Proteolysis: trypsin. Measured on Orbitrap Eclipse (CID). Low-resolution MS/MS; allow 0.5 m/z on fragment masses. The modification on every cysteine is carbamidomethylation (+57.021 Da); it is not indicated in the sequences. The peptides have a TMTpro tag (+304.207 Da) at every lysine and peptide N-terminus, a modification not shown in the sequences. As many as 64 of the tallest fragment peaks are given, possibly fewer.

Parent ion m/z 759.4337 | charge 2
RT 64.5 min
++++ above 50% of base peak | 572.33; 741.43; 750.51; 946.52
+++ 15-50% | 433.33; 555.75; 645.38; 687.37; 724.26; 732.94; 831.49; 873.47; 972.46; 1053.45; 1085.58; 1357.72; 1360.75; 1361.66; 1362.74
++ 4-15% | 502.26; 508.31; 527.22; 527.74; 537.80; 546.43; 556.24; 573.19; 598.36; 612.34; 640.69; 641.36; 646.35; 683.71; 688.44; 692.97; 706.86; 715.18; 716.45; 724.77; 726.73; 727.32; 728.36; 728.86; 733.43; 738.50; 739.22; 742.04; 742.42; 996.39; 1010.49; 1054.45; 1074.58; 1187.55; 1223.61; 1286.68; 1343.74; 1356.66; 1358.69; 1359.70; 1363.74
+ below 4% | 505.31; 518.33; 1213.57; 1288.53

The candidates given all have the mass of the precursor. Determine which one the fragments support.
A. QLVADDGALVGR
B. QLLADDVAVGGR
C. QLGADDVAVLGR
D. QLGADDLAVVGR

Best fit: A
b and y ions with a match: 15 for A, 6 for B, 7 for C and 7 for D.

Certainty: near certain
Explained peaks:
mz,ion
433.33,b1
518.33,a2
546.43,b2
572.33,y6
573.19,y6 13C
645.38,b3
646.35,b3 13C
687.37,y7
716.45,b4
750.51,precursor-H2O 2+
831.49,b5
873.47,y9
946.52,b6
972.46,y10
1074.58,b8
1085.58,y11
1187.55,b9
1286.68,b10
1343.74,b11